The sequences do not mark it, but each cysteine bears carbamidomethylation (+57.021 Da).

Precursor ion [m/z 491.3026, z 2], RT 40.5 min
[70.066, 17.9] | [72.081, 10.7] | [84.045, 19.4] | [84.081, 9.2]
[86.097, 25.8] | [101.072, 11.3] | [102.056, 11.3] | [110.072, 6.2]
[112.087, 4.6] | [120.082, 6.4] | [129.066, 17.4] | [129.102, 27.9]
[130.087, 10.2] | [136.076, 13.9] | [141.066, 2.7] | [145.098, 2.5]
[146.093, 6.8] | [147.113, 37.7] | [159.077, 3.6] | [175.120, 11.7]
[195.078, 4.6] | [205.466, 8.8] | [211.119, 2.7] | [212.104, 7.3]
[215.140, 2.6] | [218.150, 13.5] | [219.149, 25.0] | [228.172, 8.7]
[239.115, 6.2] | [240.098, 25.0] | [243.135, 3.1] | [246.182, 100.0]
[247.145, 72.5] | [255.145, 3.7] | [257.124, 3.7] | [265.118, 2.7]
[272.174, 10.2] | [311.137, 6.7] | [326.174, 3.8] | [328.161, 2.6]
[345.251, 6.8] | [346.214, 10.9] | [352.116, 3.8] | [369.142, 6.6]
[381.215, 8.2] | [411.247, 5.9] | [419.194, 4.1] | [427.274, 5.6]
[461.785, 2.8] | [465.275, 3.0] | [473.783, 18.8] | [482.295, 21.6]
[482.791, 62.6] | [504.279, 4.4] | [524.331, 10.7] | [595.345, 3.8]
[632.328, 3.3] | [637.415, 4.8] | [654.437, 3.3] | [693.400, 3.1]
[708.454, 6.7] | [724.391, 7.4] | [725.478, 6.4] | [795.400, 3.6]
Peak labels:
- 175.120: y1 +R
- 272.174: y2 +P
- 654.437: y5 +LLR
- 725.478: y6 +A
- 427.274: y7++ +Q
- 257.124: b2 +QQ
- 328.161: b3 +A
- 255.145: y2-NH3
- 411.247: y3-NH3
- 524.331: y4-NH3
- 637.415: y5-NH3
- 708.454: y6-NH3
- 239.115: b2-H2O
- 240.098: b2-NH3
- 311.137: b3-NH3
- 693.400: b6-NH3
- 101.072: a1
- 482.295: precursor-H2O++
- 482.791: precursor-NH3++
- 70.066: immonium P
- 84.045: immonium Q-NH3
- 86.097: immonium L/I
- 112.087: immonium R-NH3
Sequence: QQALLRPR
Probability: 98%
Chemical formula: C42H76N16O11; Calculated mass: 980.5879 Da; Mass error: +2.7 ppm; Cleavages seen: 5 of 7; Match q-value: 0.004; Protein: Elongator complex protein 5 (ELP5, Q8TE02); Residues the ladder does not order: L4-R6

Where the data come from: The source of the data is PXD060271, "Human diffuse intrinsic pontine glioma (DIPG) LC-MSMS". The biological source of the sample is Homo sapiens. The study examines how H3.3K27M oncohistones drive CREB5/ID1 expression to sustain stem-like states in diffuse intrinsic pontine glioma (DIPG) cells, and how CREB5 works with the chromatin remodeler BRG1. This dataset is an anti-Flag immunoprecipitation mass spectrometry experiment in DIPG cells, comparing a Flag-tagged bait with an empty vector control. Proteins were subjected to digestion with trypsin. For these measurements the instrument was Q Exactive HF and fragmentation was done by HCD.